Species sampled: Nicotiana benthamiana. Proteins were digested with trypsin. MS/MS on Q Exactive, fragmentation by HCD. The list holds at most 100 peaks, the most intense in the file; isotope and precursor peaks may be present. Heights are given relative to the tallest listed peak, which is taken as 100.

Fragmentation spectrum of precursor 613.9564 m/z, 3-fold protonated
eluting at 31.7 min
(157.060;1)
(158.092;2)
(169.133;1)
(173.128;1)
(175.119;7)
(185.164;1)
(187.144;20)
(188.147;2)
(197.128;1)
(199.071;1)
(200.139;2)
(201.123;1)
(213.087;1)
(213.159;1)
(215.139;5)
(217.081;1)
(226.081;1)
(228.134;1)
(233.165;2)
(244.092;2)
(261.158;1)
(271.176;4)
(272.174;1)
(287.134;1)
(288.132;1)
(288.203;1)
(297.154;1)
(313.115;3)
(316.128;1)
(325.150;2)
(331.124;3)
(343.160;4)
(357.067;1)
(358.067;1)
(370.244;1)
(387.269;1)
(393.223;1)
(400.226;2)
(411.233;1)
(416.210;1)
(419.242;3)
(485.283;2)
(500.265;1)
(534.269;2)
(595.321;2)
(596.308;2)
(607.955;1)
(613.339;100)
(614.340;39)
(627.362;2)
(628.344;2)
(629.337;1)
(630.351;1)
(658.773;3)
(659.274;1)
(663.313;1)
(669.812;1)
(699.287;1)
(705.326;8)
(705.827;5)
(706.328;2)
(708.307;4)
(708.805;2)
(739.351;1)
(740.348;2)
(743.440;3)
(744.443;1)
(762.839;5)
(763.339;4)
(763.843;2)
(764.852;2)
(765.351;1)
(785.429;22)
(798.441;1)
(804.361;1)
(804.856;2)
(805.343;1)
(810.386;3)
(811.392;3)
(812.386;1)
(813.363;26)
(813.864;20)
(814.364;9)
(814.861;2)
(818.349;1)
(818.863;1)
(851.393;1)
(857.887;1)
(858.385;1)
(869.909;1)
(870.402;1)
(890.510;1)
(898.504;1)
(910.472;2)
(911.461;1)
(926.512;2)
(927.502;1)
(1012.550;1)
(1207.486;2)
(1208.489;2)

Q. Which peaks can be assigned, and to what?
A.
- y1, 175.119
- y2, 288.203
- y3, 419.242
- y4, 534.269
- y5, 663.313
- y6, 810.386
- y10(2+), 669.812
- y11(2+), 705.326
- y12(2+), 762.839
- y13(2+), 813.363
- y14(2+), 869.909
- b2, 215.139
- y1-NH3, 158.092
- y2-NH3, 271.176
- y13-H2O(2+), 804.361
- y13-NH3(2+), 804.856
- b2-H2O, 197.128
- a2, 187.144
- p-H2O(3+), 607.955
- internal-TD-H2O, 199.071
- internal-TD, 217.081
- a2+i, 188.147
- y11(2+)+i, 705.827
- y11(2+)+2i, 706.328
- y12(2+)+i, 763.339
- y12(2+)+2i, 763.843
- y13(2+)+i, 813.864
- y13(2+)+2i, 814.364
- y13(2+)+3i, 814.861

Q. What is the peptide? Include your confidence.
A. TLTDAQRDEFEDMLR [0.99]

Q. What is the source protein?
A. U2 snRNP-associated SURP motif-containing protein-like isoform X1 (LOC104247895, A0A1U7YU72, Nicotiana sylvestris), residues 432 to 446; it is shared, with other genes numbering 5.

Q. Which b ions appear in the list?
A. b2.

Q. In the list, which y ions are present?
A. y1, y2, y3, y4, y5, y6, y10, y11, y12, y13 and y14.

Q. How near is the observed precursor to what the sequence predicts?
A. Theoretical m/z 613.9562; mass error +0.3 ppm.